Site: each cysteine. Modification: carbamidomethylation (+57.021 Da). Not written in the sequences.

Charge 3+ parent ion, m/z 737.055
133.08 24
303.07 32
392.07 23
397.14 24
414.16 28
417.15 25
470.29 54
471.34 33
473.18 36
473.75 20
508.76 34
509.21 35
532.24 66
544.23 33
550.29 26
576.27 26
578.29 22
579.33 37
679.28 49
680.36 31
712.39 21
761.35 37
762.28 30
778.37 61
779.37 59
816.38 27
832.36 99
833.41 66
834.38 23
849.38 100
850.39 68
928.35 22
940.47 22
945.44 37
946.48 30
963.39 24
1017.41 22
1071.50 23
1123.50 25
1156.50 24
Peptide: APFM[+15.9949]IANALAACLAVFTQGVK (fairly confident)
Modified residues: oxidation on M4; Monoisotopic mass: 2208.1435 Da; Bonds covered: 11 of 20; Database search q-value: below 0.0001; Taxon: Trichodesmium erythraeum; Measured neutral mass: 2208.143 Da; Order not fixed by the main ion series: A1-I5, A6-N7, C12-L13, T17-Q18, G19-K21
Assignments:
ion	m/z
y3	303.07
y4-NH3	414.16
b10++	509.21
y5	532.24
b11++	544.23
b5	576.27
y6	679.28
b7	761.35
y7	778.37
b8	832.36
b8 isotope	833.41
y8	849.38
y8 isotope	850.39
b9-NH3	928.35
b9	945.44

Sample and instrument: The sample originates from Trichodesmium erythraeum IMS101. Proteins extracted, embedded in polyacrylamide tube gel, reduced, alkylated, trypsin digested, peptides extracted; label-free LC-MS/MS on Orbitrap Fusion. Sample details: strain: IMS101. The proteins were cleaved with trypsin. The spectra were recorded on Orbitrap Fusion. Fragments were measured at unit resolution, so match them within 0.5 m/z.